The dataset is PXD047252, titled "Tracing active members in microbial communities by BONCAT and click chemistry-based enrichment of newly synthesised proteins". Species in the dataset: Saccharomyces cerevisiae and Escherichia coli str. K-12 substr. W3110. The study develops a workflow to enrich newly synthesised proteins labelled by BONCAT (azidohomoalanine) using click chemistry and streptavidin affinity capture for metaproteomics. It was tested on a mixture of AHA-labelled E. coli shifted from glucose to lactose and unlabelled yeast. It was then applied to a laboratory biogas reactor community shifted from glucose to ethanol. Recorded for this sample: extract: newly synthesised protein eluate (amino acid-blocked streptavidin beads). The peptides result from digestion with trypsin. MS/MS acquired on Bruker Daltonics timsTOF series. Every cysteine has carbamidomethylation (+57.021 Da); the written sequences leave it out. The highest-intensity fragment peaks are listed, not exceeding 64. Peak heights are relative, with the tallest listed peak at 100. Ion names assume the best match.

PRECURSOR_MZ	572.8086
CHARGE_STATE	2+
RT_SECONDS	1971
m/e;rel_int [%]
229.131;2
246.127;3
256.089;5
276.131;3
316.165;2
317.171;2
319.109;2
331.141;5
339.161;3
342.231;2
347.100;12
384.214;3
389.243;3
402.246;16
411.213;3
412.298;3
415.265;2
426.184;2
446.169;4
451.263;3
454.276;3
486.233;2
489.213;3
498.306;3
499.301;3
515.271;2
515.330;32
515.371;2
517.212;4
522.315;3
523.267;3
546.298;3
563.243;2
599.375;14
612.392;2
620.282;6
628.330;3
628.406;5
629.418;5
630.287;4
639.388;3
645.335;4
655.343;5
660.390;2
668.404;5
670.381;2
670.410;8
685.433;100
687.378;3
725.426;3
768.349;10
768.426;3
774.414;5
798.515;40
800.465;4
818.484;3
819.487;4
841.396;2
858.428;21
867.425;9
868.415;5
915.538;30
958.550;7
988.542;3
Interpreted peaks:
229.13: y2-NH3
319.11: a3
331.14: int CLG
347.10: b3
402.25: y4
446.17: int DCLG
489.21: a5
498.31: y5-NH3
515.33: y5
517.21: b5
628.41: y6
630.29: b6
668.40: y7-NH3
685.43: y7
798.52: y8
958.55: y9
Proposed peptide: ADCLGIIGVAR
Posterior probability: 99%
Competing matches: none found
Modifications: only the fixed ones; Matched intensity: 52%; Cleavages seen: 6 of 10; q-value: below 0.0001; Neutral mass: 1143.603 Da; Residues the ladder does not order: A1-D2, G8-R11